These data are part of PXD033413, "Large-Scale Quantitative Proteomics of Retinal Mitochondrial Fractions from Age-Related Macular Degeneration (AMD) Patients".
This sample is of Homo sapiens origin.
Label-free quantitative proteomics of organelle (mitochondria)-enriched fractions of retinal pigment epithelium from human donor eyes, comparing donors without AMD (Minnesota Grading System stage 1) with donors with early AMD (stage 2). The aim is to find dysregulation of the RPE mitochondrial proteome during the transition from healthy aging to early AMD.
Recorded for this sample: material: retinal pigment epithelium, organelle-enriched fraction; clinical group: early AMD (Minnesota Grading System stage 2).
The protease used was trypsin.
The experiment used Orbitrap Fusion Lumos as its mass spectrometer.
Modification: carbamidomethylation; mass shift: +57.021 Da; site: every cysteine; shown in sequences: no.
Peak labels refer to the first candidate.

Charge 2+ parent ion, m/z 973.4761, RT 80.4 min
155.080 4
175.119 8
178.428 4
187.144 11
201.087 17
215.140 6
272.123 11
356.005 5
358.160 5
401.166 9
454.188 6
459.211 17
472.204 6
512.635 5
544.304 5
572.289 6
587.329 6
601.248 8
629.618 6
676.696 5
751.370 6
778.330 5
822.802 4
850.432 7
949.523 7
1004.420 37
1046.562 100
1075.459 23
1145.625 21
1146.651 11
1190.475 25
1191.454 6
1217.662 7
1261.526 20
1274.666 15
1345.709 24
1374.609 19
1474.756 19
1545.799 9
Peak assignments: 175.119 y1 | 201.087 b2 | 272.123 b3 | 401.166 b4 | 454.188 b5-H2O | 472.204 b5 | 601.248 b6 | 751.370 y6 | 850.432 y7 | 949.523 y8 | 1046.562 y9 | 1145.625 y10 | 1274.666 y11 | 1345.709 y12 | 1474.756 y13 | 1545.799 y14
Match: EAAEAEAEVPVVQYVGER
Probability: 0.99
PTMs: none
Molecular formula: C84H132N22O31
Theoretical neutral mass: 1944.9429 Da
Precursor error: -2.7 ppm
Explained intensity: 53%
Bond coverage: 12 of 17
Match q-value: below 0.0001
Source protein: RCC1-like G exchanging factor-like protein (RCC1L, Q96I51)
Position in protein: 37-54
Species: Homo sapiens
Apparently also in the isolation window: TLEDILADAPESQNNCR [z=2] - 215.140 b2 | 459.211 b4 | 572.289 b5 | 778.330 y6 | 1004.420 y8 | 1075.459 y9 | 1261.526 y11 | 1374.609 y12